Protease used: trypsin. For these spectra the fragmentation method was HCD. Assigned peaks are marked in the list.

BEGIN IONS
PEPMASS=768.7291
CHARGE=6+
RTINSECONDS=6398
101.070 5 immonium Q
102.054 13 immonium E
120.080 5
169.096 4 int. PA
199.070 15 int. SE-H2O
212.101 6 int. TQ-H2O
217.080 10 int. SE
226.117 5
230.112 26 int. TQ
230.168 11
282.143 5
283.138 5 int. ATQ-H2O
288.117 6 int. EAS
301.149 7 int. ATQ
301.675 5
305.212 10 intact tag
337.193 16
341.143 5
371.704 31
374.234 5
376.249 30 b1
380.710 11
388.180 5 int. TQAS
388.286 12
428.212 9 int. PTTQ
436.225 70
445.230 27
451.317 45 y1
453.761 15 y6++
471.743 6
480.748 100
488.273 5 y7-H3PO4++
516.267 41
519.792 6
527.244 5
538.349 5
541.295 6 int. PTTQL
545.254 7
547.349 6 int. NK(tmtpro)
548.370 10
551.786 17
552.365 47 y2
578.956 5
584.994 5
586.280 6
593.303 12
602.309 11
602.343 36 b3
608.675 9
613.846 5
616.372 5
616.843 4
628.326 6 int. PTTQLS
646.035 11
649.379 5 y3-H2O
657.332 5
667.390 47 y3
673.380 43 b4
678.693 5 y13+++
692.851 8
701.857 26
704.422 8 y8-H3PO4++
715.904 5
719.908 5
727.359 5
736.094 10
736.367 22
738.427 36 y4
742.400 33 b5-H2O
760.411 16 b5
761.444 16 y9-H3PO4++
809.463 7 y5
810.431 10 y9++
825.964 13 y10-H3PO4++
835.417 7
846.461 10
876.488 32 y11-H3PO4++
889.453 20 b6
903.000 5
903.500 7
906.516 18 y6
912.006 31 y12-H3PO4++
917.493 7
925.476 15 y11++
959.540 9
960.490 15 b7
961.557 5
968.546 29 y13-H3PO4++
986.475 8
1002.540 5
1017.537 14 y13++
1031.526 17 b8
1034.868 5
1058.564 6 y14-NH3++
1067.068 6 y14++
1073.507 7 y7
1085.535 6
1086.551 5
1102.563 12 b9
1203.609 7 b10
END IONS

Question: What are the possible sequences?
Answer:
#1 (tmtpro)-APEASEAAATQASPTTQLSETQVLATENK(tmtpro)S(ph)PAADTK(tmtpro) (99%)